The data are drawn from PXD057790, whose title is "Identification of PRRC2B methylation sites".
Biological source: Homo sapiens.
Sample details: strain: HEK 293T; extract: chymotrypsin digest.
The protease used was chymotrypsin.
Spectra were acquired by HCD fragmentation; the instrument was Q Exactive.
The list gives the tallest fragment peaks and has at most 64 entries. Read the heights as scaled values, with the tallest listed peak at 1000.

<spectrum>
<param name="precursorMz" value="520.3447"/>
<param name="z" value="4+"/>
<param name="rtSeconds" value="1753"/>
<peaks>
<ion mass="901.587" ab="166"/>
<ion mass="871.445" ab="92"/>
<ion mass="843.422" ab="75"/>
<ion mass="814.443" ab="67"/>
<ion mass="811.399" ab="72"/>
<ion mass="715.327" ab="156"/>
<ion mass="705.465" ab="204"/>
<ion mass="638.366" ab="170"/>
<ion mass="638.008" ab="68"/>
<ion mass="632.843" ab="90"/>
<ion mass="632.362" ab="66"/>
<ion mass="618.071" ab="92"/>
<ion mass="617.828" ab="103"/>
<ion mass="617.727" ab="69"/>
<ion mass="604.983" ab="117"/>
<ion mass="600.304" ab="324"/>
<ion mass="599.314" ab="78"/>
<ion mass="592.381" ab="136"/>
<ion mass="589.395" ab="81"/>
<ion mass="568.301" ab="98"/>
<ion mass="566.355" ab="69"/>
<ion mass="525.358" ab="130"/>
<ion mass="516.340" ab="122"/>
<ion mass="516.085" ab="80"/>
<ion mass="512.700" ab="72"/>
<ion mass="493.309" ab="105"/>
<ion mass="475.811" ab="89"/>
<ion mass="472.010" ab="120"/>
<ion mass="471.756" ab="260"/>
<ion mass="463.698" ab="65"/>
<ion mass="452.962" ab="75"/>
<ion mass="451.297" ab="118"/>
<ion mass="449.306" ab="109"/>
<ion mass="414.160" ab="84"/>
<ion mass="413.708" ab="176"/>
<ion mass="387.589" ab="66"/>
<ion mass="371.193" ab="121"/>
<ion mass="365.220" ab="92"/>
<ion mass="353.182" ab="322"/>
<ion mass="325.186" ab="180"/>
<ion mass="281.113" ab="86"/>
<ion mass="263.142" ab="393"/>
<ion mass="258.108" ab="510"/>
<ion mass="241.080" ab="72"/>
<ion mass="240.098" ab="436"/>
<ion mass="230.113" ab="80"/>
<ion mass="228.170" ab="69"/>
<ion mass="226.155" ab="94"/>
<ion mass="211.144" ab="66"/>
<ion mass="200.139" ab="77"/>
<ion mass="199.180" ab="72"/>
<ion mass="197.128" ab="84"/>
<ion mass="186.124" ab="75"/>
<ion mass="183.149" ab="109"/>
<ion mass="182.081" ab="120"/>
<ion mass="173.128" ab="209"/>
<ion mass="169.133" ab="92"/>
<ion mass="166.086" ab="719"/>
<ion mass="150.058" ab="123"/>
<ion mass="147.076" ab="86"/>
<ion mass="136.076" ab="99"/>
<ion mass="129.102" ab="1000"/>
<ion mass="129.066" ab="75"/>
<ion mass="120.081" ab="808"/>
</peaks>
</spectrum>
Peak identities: 166.086 [y1 +F], 365.220 [y3 +AK], 493.309 [y4 +K], 592.381 [y5 +V], 705.465 [y6 +I], 901.587 [y8 +PV], 451.297 [y8 2+], 228.170 [b2 +KV], 525.358 [b10 2+], 589.395 [b11 2+ +Q], 211.144 [b2-NH3], 516.085 [prec-NH3 4+], 325.186 [internal-QPV], 120.081 [imm(F)], 516.340 [prec-NH3 4+ 13C]
Candidate: KVLGKGKLPKQPVIVKAKF
Match confidence: highly likely
PTMs: none
Explained intensity: 30%
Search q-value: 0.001
Source protein: Large ribosomal subunit protein uL15 (RPL27A, P46776)
Measured neutral mass: 2077.350 Da
Order taken from the database: K1-V2, L3-K10, P12-V13, A17-K18